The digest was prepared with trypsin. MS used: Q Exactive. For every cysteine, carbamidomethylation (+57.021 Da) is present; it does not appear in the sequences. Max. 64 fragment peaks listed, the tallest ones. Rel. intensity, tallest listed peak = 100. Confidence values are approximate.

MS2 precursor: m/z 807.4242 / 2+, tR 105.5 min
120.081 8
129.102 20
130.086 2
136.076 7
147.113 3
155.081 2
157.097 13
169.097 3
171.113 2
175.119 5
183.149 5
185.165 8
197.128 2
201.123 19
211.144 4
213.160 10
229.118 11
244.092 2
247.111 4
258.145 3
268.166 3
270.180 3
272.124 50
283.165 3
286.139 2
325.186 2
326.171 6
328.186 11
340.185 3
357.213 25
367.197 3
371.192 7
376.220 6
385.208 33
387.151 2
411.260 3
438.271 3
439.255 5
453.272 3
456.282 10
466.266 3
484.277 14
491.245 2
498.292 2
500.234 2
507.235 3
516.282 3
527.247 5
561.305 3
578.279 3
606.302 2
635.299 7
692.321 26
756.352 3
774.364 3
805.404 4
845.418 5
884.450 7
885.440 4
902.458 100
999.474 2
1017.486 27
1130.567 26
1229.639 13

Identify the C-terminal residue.
Lysine (K)

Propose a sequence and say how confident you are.
- GVDIVLDPLGGSDTQK: high

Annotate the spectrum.
a2	129.10
y1-NH3	130.09
y1	147.11
b2	157.10
internal-LG	171.11
internal-PL-CO	183.15
internal-IV-CO	185.17
internal-DI-CO	201.12
internal-PL	211.14
internal-IV	213.16
internal-DI	229.12
y2-NH3	258.15
internal-PLG	268.17
b3	272.12
internal-PLGG	325.19
internal-LDP	326.17
internal-VDI	328.19
a4	357.21
b4-H2O	367.20
y3	376.22
b4	385.21
internal-LDPL	439.26
a5	456.28
b5-H2O	466.27
b5	484.28
y4	491.25
internal-PLGGSD	527.25
y5	578.28
y6	635.30
y7	692.32
y8	805.40
y9-H2O	884.45
y9-NH3	885.44
y9	902.46
y10-H2O	999.47
y10	1017.49
y11	1130.57
y12	1229.64

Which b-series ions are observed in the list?
b2, b3, b4 and b5.